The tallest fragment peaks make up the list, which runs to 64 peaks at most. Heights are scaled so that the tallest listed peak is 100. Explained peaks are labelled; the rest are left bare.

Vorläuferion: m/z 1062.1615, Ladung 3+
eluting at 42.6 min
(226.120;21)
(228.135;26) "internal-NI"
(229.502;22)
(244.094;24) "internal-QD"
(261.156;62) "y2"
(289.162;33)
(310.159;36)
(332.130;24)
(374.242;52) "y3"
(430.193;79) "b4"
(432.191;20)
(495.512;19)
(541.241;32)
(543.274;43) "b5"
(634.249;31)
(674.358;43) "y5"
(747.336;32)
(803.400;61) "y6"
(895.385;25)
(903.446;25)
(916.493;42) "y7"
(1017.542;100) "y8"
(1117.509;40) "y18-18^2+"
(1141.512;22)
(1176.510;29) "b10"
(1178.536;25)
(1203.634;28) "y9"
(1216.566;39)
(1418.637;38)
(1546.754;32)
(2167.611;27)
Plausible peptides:
1) SNIDIFQDNEIYGDNENWTLENWINK (highly likely, 90%)
Modifications: none | Chemical formula: C141H202N36O49 | Theoretical neutral mass: 3183.4421 Da | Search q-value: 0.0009 | Observed mass: 3183.463 Da | Stretches of unproven order: S1-D4, F6-E10, I11-N17, N22-W23, N25-K26

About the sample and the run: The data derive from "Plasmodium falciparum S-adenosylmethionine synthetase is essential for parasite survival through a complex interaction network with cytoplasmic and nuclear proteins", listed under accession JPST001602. Sample details: organism: Plasmodium falciparum; strain: NF54; extract: streptavidin pull-down of biotinylated proteins; method: nanoLC-MS/MS Orbitrap Exploris 480 DDA positive mode. Peptides were produced with trypsin as the protease. The method of fragmentation was HCD.